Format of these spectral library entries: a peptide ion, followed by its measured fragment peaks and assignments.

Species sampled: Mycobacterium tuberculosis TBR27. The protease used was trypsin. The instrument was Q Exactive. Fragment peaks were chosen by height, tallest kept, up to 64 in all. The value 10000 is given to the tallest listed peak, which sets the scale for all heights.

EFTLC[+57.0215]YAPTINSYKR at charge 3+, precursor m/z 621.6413
[
  (120.08 2314) <Imm-F>
  (127.09 856)
  (129.10 955)
  (131.12 551)
  (133.04 1227) <Imm-C(cam)>
  (136.08 2244) <Imm-Y>
  (171.11 850) <PT-28 internal>
  (175.12 2917) <y1>
  (181.10 611) <PT-18 internal>
  (186.09 791)
  (187.14 3384) <TL-28 internal>
  (199.11 934) <PT internal>
  (201.12 605)
  (207.11 850)
  (215.14 809) <TL internal>
  (226.15 544)
  (229.12 534)
  (231.11 3047)
  (249.12 4824) <a2>
  (259.11 1566) <b2-18>
  (274.12 1188) <LC[+57.0215] internal>
  (277.12 1383) <b2>
  (279.08 517)
  (296.11 4587) <C[+57.0215]Y-28 internal>
  (304.10 2600)
  (314.15 561)
  (324.10 3225) <C[+57.0215]Y internal>
  (332.16 668) <YAP internal>
  (342.14 1743)
  (360.15 3318) <b3-18>
  (372.16 798)
  (375.17 626) <TLC[+57.0215] internal>
  (389.18 958)
  (395.14 3972) <C[+57.0215]YA internal>
  (399.22 568)
  (417.18 1078)
  (427.23 1965)
  (445.24 639)
  (455.23 609)
  (466.28 624) <y3>
  (473.24 842) <b4-18>
  (481.26 849) <y8-17(2+)>
  (489.77 6572) <y8(2+)>
  (502.27 854)
  (525.29 1849) <y9(2+)>
  (553.31 1125) <y4>
  (603.33 906)
  (606.82 612) <y10(2+)>
  (607.32 627) <y10(2+) isotope>
  (614.32 552)
  (650.33 551) <y5-17>
  (667.35 3787) <y5>
  (686.84 1006) <y11(2+)>
  (711.38 7827)
  (712.38 9819)
  (716.41 863)
  (780.44 2084) <y6>
  (825.46 626)
  (881.48 2496) <y7>
  (960.53 523) <y8-18>
  (961.52 928) <y8-17>
  (978.54 10000) <y8>
  (1049.57 2979) <y9>
  (1212.64 1107) <y10>
]
ID confidence: near certain, 99%